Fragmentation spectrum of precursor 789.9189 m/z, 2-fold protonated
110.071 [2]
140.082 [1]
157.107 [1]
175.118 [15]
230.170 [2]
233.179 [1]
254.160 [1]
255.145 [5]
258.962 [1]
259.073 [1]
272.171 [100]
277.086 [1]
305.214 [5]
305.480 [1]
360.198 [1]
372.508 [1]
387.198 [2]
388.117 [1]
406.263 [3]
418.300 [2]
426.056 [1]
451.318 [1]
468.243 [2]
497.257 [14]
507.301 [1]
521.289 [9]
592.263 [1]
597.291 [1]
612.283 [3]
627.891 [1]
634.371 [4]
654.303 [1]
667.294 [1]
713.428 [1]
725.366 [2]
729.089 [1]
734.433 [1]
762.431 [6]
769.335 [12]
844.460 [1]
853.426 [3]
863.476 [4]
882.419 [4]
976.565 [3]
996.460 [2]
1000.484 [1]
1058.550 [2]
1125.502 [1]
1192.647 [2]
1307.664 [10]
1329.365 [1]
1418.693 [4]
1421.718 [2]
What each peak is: 157.107: y1-H2O | 175.118: y1 | 254.160: y2-H2O | 255.145: y2-NH3 | 272.171: y2 | 305.214: intact tag | 387.198: y3 | 406.263: b1 | 521.289: b2 | 634.371: b3 | 734.433: a4 | 762.431: b4 | 863.476: b5 | 976.565: b6 | 1058.550: y9 | 1192.647: b8 | 1307.664: b9
Assignment: (tmtpro)-TDLQTITN(deam)DPR
Estimated probability: 0.98
PTMs: a TMTpro tag on the N-terminus and deamidation on N8; Chemical formula: C60[13C]7H112N16[15N]2O25; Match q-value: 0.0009; Neutral mass: 1577.823 Da; Residues whose order the peaks leave open: T7-N8

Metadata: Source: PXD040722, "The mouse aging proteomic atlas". The material is from Mus musculus. Sample conditions: strain: C57BL/6J; genotype: wild type; mixed in run: ages 6, 15, 24 and 30 months. Protease used: trypsin. Spectra were acquired on Orbitrap Fusion Lumos.